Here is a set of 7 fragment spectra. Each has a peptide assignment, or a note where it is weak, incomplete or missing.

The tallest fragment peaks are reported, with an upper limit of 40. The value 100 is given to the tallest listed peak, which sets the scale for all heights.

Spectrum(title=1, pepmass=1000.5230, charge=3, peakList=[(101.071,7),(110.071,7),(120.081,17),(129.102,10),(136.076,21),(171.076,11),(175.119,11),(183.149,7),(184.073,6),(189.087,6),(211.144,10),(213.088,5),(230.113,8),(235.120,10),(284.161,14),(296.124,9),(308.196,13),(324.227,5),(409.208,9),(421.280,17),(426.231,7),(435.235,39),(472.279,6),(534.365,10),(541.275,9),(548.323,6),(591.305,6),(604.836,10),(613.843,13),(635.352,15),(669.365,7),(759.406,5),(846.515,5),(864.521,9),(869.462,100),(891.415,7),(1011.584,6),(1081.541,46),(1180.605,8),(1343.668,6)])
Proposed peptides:
* STLPPLLLGTATFN[Deamidated]TQYVPDPHSLPYR, low, 40%
* STLPPLLLGTATFNTQYVPDPHSLPYR at M+1, low, 40%
* STLPPLLLGTATFNTQ[Deamidated]YVPDPHSLPYR, very low, 10%
A deamidated peptide is hard to tell from a heavier isotope of the unmodified one.
Taxon: Neurospora crassa
Fragment assignments (top candidate):
imm. Q	101.071
imm. H	110.071
imm. F	120.081
imm. Y	136.076
b2-H2O	171.076
y1	175.119
int. LP-CO	183.149
b2	189.087
int. LP	211.144
int. PD	213.088
int. TQ	230.113
int. PH	235.120
b3-H2O	284.161
int. LPP	308.196
int. PLL	324.227
int. VPDP	409.208
int. LPPL	421.280
y7-H2O 2+	426.231
y3	435.235
int. PPLLL	534.365
y9 2+	541.275
y4	548.323
y5	635.352
y7	869.462
y9	1081.541
y10	1180.605
y11	1343.668

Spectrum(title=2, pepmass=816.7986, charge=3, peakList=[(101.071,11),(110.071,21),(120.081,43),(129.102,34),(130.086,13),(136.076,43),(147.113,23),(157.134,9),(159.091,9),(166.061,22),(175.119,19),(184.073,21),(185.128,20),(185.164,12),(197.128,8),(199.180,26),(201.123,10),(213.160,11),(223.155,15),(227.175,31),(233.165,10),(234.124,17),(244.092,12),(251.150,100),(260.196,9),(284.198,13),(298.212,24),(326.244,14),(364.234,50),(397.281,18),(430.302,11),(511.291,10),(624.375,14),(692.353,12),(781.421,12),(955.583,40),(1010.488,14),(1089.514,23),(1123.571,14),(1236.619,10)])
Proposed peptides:
* IHIPGKDIIVDQYPSDLLGLLK at M+1, moderate, 75%
* IHIPGKDIIVDQ[Deamidated]YPSDLLGLLK, very low, 15%
A deamidated peptide is hard to tell from a heavier isotope of the unmodified one.
Taxon: Neurospora crassa
Fragment assignments (top candidate):
imm. Q	101.071
imm. H	110.071
y1-H2O	129.102
y1-NH3	130.086
imm. Y	136.076
y1	147.113
a2	223.155
b2	251.150
y2	260.196
int. LLG	284.198
int. IIV	326.244
b3	364.234
int. LLGL	397.281
y4	430.302
int. PGKDI	511.291
int. PGKDII	624.375
y9	955.583

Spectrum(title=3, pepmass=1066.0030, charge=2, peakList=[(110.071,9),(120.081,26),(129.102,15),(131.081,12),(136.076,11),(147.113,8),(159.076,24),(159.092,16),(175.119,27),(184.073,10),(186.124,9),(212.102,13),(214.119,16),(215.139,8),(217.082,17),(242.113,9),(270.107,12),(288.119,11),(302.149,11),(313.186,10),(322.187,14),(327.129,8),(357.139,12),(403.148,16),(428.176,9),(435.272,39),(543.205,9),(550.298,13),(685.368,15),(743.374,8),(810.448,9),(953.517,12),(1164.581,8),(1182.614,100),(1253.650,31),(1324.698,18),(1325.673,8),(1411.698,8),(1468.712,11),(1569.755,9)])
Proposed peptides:
* SATDADTGSAAPTSSFLDIFR at M+1, very high, 99%
Taxon: Neurospora crassa
Residues whose order the peaks leave open: S1-A2, T3-S9, P12-S15, F16-L17
Fragment assignments:
imm. F	120.081
a2	131.081
b2	159.076
y1	175.119
int. TD	217.082
b3-H2O	242.113
int. ATD-H2O	270.107
int. ATD	288.119
y2	322.187
b4-H2O	357.139
int. TDAD	403.148
b5-H2O	428.176
y3	435.272
b6-H2O	543.205
y4	550.298
y6	810.448
y10	1182.614
y11	1253.650
y12	1324.698

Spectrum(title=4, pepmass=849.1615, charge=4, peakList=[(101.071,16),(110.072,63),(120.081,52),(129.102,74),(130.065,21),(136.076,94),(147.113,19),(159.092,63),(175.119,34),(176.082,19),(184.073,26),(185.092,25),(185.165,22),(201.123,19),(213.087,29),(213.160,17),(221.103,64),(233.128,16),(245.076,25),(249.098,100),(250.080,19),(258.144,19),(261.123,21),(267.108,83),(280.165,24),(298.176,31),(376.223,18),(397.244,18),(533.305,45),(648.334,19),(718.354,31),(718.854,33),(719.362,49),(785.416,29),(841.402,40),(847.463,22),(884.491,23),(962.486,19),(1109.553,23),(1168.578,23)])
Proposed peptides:
* EHPSLVWTVKEDDENLGWFFDKADGSITR at M+2, moderate, 75%
* EHPSLVWTVKEDDEN[Deamidated]LGWFFDKADGSITR at M+1, very low, 10%
A deamidated peptide is hard to tell from a heavier isotope of the unmodified one.
Taxon: Neurospora crassa
Fragment assignments (top candidate):
imm. H	110.072
imm. F	120.081
imm. W	159.092
y1	175.119
int. PS	185.092
int. LV-CO	185.165
int. SL	201.123
int. LV	213.160
int. ED	245.076
b2-H2O	249.098
int. KE	258.144
b2	267.108
int. PSL-H2O	280.165
int. PSL	298.176
int. PSLV	397.244
y5	533.305
y6	648.334
y7	719.362
y8	847.463
y9	962.486
y10	1109.553

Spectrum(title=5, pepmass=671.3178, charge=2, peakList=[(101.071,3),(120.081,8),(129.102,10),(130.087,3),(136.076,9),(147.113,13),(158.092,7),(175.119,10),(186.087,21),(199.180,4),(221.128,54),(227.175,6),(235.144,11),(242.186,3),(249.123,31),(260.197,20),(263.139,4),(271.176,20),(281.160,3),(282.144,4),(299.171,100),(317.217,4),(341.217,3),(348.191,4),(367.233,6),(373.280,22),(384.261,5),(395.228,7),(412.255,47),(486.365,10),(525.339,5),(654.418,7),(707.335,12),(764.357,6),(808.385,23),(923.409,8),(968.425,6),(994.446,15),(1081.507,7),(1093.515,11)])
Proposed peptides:
* TFVADTPEYE[Methyl]R, low, 45%
* TFVADTPE[Methyl]YER, low, 45%
Positional isomers that this scan does not fully resolve.
Taxon: Neurospora crassa
Fragment assignments (top candidate):
imm. F	120.081
imm. Y	136.076
y1-NH3	158.092
y1	175.119
a2	221.128
b2	249.123
b3	348.191
y5	707.335
y6	808.385
y7	923.409
y8	994.446
y9	1093.515

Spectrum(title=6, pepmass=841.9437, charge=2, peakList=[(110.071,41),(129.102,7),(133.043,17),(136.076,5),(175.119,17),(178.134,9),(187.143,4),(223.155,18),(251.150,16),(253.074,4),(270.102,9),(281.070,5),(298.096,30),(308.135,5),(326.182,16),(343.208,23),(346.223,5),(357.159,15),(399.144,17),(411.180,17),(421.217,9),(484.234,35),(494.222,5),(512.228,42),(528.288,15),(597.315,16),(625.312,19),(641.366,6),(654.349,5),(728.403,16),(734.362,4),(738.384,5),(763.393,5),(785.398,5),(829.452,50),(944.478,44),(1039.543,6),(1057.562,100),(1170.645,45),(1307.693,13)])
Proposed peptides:
* ITC[Carbamidomethyl]HILDTSLGQPAR at M+1, very high, 99%
Taxon: Neurospora crassa
Residues whose order the peaks leave open: I1-C3, G11-Q12, P13-A14
Fragment assignments:
imm. H	110.071
imm. C(cam)	133.043
y1	175.119
a2	187.143
int. HI-CO	223.155
int. HI	251.150
int. C[Carbamidomethyl]H-CO	270.102
int. C[Carbamidomethyl]H	298.096
y3-NH3	326.182
y3	343.208
b3-H2O	357.159
int. TC[Carbamidomethyl]H	399.144
int. C[Carbamidomethyl]HI	411.180
a4	484.234
b4-H2O	494.222
b4	512.228
y5	528.288
a5	597.315
b5	625.312
y6	641.366
y12 2+	654.349
y7	728.403
y8	829.452
y9	944.478
y10-H2O	1039.543
y10	1057.562
y11	1170.645
y12	1307.693

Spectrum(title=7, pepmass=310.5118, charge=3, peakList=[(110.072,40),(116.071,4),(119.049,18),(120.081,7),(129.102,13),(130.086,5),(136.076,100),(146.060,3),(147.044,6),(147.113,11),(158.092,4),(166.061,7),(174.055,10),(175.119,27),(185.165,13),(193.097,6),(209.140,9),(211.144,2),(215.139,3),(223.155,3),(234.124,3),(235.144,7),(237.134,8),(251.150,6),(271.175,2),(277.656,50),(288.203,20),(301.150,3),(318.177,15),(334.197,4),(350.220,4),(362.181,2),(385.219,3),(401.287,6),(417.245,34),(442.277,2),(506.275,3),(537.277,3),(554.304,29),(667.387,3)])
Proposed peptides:
* YVIHVE[Methyl]R, high, 90%
Taxon: Neurospora crassa
Residues whose order the peaks leave open: Y1-V2
Fragment assignments:
imm. H	110.072
imm. Y	136.076
y1-NH3	158.092
y1	175.119
int. HV-CO	209.140
int. IH-CO	223.155
a2	235.144
int. HV	237.134
int. IH	251.150
y4 2+	277.656
y2-NH3	301.150
y2	318.177
y5 2+	334.197
int. VIH	350.220
y3	417.245
y4-NH3	537.277
y4	554.304
y5	667.387

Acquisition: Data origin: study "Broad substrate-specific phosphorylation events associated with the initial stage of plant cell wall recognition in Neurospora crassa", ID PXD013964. The sample is from Neurospora crassa. Proteolysis: trypsin. Spectra were acquired on Q Exactive.